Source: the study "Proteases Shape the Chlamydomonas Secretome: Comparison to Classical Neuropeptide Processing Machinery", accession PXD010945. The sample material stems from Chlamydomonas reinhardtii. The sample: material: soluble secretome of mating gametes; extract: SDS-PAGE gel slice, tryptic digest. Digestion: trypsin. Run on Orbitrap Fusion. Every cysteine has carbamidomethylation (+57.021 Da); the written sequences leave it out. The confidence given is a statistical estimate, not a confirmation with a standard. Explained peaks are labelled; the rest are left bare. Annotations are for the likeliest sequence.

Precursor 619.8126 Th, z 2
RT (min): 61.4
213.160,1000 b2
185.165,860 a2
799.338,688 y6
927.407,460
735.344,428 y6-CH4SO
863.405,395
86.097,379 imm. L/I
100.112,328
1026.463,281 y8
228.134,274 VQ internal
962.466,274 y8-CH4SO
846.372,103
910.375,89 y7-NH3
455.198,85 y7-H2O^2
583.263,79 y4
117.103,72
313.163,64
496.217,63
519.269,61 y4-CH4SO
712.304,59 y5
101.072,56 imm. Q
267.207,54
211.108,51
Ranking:
#1 VLVQSEFM[Oxidation]NR, near certain, 99%
Mods: oxidation on M8
Theoretical neutral mass: 1237.6125 Da
Precursor error: -1.5 ppm
Share of listed intensity explained: 74%
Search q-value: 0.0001
From protein: Uncharacterized protein (CHLRE_09g405400v5, A8J814)
Species: Chlamydomonas reinhardtii
Observed mass: 1237.611 Da